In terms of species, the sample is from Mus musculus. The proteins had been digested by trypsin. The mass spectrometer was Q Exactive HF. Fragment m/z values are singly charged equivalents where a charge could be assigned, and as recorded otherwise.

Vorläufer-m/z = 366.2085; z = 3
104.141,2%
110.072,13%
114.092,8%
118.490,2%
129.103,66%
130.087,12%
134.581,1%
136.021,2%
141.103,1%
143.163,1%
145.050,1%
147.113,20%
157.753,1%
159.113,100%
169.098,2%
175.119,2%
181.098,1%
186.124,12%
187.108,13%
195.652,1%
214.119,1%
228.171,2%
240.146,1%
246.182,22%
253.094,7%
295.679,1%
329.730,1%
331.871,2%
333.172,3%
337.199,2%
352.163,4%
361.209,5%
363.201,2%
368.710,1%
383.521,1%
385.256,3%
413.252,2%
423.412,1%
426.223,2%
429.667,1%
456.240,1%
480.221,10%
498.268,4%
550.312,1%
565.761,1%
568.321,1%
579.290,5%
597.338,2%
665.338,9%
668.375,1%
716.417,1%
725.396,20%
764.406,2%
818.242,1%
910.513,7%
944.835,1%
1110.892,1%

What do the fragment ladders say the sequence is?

Since the precursor at m/z 366.2085 has charge 3+, its neutral mass is 1095.604 Da.

Take water plus a proton (19.018) as the start and read the y series from the C-terminus:
y1 147.113: +128.095 = K
y2 246.182: +99.069 = V
y3 361.209: +115.027 = D
y4 498.268: +137.059 = H
y5 597.338: +99.070 = V
y6 668.375: +71.037 = A
y7 725.396: +57.021 = G
y9 910.513: +185.117 = tentatively G + K, order unknown
Whole peptide (MH+) minus the last y ion: 186.10 = tentatively W, or S + V, order unknown

The steps fix [186.10 Da][185.117 Da]GAVHDVK, where a mass stands for residues that they leave open.

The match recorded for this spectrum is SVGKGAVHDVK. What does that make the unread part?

SV accounts for the 186.10 gap (calc. 186.100).
GK accounts for the 185.117 gap (calc. 185.116).
Whole peptide: calculated 1095.604 Da, measured 1095.604.

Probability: 0.99
Identified fragments: 147.113 y1, 246.182 y2, 361.209 y3, 498.268 y4, 597.338 y5, 668.375 y6, 725.396 y7, 363.201 y7^2, 910.513 y9, 337.199 y10^3, 187.108 b2, 368.710 b8^2, 426.223 b9^2, 129.103 y1-18, 130.087 y1-17, 228.171 y2-18, 169.098 b2-18, 159.113 a2, 186.124 internal-GK, 253.094 internal-HD, 352.163 internal-VHD, 110.072 imm H